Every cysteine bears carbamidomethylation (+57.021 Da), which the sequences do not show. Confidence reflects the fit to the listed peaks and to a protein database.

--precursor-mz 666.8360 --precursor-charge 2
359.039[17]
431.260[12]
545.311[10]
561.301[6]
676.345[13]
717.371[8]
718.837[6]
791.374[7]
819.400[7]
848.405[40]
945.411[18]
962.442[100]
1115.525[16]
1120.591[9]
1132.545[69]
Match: SLGINGDMNGNLK - almost certain, 99%
Calculated mass: 1331.6503 Da
Share of listed intensity explained: 84%
Backbone bonds with an ion: 7 of 12
Assigned peaks: 431.260 y4 | 545.311 y5 | 676.345 y6 | 791.374 y7 | 848.405 y8 | 945.411 y9-NH3 | 962.442 y9 | 1115.525 y11-NH3 | 1132.545 y11

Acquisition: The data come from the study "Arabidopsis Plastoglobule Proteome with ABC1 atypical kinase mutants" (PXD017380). The biological material was derived from Arabidopsis thaliana. Conditions of this sample: strain: Col-0; time: 2.5 weeks growth; medium: soil, 16 hour photoperiod. The protease here was trypsin. Acquired on Q Exactive.